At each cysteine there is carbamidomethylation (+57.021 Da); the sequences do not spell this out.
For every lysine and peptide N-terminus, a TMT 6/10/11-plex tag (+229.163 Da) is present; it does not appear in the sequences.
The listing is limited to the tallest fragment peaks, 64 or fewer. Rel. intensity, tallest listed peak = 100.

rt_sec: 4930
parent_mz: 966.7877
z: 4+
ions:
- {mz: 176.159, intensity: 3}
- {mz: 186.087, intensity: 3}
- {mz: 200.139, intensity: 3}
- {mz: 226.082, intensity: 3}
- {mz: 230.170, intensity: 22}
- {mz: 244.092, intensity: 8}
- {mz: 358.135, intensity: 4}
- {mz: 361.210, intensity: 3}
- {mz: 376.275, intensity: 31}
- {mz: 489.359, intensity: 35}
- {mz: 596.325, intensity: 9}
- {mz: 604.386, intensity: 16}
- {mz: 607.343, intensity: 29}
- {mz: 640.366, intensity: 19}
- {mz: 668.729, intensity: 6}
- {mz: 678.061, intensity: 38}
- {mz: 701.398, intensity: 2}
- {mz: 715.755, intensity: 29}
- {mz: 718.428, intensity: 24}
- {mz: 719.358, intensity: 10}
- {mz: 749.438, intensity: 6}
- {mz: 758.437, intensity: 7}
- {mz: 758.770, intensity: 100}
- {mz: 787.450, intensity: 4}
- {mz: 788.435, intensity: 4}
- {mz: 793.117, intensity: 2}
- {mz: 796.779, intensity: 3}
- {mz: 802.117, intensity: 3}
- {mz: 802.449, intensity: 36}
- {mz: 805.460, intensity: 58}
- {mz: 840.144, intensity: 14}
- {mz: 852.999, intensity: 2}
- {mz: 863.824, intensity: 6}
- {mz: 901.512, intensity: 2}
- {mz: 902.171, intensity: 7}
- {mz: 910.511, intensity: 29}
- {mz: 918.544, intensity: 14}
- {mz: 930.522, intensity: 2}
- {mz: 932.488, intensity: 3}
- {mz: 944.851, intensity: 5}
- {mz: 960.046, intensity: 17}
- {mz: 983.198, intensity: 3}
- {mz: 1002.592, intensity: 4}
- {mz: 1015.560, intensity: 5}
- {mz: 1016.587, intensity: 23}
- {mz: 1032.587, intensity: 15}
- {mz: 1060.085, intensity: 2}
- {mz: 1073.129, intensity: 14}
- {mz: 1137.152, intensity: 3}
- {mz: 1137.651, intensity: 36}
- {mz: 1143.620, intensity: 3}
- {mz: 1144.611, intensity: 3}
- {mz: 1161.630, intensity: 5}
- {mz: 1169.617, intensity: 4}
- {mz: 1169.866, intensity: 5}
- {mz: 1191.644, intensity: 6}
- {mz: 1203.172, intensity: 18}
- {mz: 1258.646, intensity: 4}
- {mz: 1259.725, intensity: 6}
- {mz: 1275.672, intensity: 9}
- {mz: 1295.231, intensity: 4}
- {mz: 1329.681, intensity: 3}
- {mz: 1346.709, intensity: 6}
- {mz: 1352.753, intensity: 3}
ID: MSVGDKDKGVDVIIEMLANENLSNDLK
Est. probability: 0.99
PTMs: only the fixed ones
Chemical formula: C156[13C]16H291N37[15N]4O53S2
Theoretical neutral mass: 3863.1196 Da
Mass error: +0.6 ppm
Bond coverage: 20 of 26
Taxon: Mus musculus
Observed mass: 3863.122 Da
Order not fixed by the main ion series: S2-D5, K6-D7, K8-V10
Annotated peaks:
mz,ion
186.087,internal AN
226.082,internal NE-H2O
230.170,cleaved tag
244.092,internal NE
358.135,internal NEN
361.210,b1
376.275,y1
489.359,y2
596.325,b7²⁺
604.386,y3
607.343,b11³⁺
640.366,b12³⁺
678.061,b13³⁺
701.398,y4-NH3
715.755,b14³⁺
718.428,y4
719.358,b5
758.770,b15³⁺
787.450,y5-H2O
788.435,y5-NH3
802.449,b16³⁺
805.460,y5
840.144,b17³⁺
852.999,b10²⁺
863.824,b18³⁺
901.512,y6-NH3
910.511,b11²⁺
918.544,y6
944.851,b20³⁺
960.046,b12²⁺
1015.560,y7-NH3
1016.587,b13²⁺
1032.587,y7
1073.129,b14²⁺
1137.651,b15²⁺
1143.620,y8-H2O
1144.611,y8-NH3
1161.630,y8
1191.644,b7
1203.172,b16²⁺
1258.646,y9-NH3
1275.672,y9
1295.231,b18²⁺
1329.681,y10-NH3
1346.709,y10

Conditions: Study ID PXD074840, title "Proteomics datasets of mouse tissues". In terms of species, the sample is from Mus musculus. Conditions of this sample: strain: C57BL/6N; sex: male and female mixed in TMT set. Digestion enzyme: trypsin. Mass spectrometer: Orbitrap Exploris 240. Fragmentation method: HCD.